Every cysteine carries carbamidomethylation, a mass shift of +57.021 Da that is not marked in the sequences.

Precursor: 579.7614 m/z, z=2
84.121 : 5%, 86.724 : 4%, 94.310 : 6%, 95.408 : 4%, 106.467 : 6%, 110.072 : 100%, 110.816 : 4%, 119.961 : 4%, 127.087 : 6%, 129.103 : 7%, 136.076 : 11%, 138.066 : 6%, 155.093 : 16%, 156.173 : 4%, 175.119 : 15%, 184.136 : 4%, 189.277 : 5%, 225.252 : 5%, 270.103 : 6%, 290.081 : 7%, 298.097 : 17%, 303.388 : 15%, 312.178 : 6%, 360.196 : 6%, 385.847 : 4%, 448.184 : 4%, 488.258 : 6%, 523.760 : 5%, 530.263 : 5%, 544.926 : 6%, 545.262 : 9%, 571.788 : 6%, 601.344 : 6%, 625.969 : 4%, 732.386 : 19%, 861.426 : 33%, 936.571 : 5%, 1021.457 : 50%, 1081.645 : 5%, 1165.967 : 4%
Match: HCEMIQNAR
Estimated confidence: near certain
Formula: C45H75N17O15S2
Mass error: +1.1 ppm
Matched intensity: 61%
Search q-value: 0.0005
Measured neutral mass: 1157.508 Da
Marked peaks: 110.07: Imm-H, 1021.46: y8, 861.43: y7, 732.39: y6, 298.10: b2, 175.12: y1, 290.08: internal-CE, 488.26: y4, 360.20: y3, 601.34: y5, 270.10: a2, 448.18: b7-H2O++

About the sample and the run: The sample comes from Methanococcus maripaludis. Conditions of this sample: strain: JJ (DSM 2067); genome: CP026606; material: cells; medium: McSe medium. Enzyme used for proteolysis: trypsin. Fragment spectra were generated by HCD and measured on Q Exactive.